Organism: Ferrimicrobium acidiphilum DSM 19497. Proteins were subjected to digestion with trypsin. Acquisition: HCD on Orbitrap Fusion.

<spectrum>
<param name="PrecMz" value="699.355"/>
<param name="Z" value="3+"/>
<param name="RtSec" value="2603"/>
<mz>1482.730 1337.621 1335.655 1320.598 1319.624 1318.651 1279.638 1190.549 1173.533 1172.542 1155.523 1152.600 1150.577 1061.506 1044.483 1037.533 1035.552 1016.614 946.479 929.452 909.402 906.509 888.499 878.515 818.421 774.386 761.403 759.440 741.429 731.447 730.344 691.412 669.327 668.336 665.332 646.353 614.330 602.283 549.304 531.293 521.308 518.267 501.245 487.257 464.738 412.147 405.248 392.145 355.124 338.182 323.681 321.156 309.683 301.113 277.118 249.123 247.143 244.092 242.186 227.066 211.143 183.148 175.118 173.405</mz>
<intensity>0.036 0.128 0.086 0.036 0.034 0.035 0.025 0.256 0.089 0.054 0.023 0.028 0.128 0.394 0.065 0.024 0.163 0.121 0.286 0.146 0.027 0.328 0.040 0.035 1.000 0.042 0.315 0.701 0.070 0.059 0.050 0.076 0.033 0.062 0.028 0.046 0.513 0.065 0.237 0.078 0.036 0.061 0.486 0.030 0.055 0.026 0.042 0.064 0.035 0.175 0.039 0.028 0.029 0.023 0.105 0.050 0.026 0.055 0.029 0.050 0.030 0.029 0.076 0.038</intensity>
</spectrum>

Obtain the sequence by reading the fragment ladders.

The precursor appears at m/z 699.355 with charge 3+; its neutral mass is 2095.043 Da.

The y ions, taken from the C-terminus, build up from water plus a proton (19.018):
y1 175.118: +156.100 = R
y2 338.182: +163.064 = Y
y3 501.245: +163.063 = Y
y4 614.330: +113.085 = L/I
y5 761.403: +147.073 = F
y6 818.421: +57.018 = G
y7 946.479: +128.058 = Q
y8 1061.506: +115.027 = D
y9 1190.549: +129.043 = E
y10 1337.621: +147.072 = F
From the last y ion to the whole peptide (MH+): 758.43 = a stretch that the mass alone does not identify

The b ladder begins at 1.007 (a proton) and is read from the N-terminus:
b2 242.186: +241.179 = a gap that fits K + L/I (order open)
b3 405.248: +163.062 = Y
b5 549.304: +144.056 = a gap that fits G + S (order open)
b6 646.353: +97.049 = P
b7 759.440: +113.087 = L/I
b8 906.509: +147.069 = F
b9 1035.552: +129.043 = E
b10 1150.577: +115.025 = D
b12 1335.655: +185.078 = a gap that fits A + N, or G + Q (order open)
b13 1482.730: +147.075 = F

That gives <241.179>Y<144.056>PLFEDQGFLYYR; these steps do not settle the rest. L = Leu or Ile.

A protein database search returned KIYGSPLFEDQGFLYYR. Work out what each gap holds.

KI weighs 241.179, for the gap of 241.179.
GS weighs 144.053, for the gap of 144.056.
Total: 2095.041 Da calculated, 2095.043 Da from the precursor.

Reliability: high, 99%
Annotation: 818.421: y6; 759.440: b7; 614.330: y4; 501.245: y3; 1061.506: y8; 906.509: b8; 761.403: y5; 946.479: y7; 1190.549: y9; 549.304: b5; 338.182: y2; 1035.552: b9; 929.452: y7-NH3; 1337.621: y10; 1150.577: b10; 277.118: internal-FE; 1335.655: b12; 531.293: b5-H2O; 175.118: y1; 741.429: b7-H2O; 1044.483: y8-NH3; 602.283: internal-PLFED; 392.145: internal-FED; 668.336: b12(2+); 731.447: a7; 244.092: internal-DQ; 1172.542: y9-H2O; 730.344: internal-PLFEDQ; 249.123: internal-FE-CO; 646.353: b6; 405.248: b3; 774.386: y12(2+); 888.499: b8-H2O; 323.681: b6(2+); 1320.598: y10-NH3; 521.308: a5; 1482.730: b13; 878.515: a8; 211.143: internal-PL; 487.257: internal-PLFE; 183.148: internal-PL-CO; 242.186: b2; 321.156: y2-NH3; 301.113: internal-DQG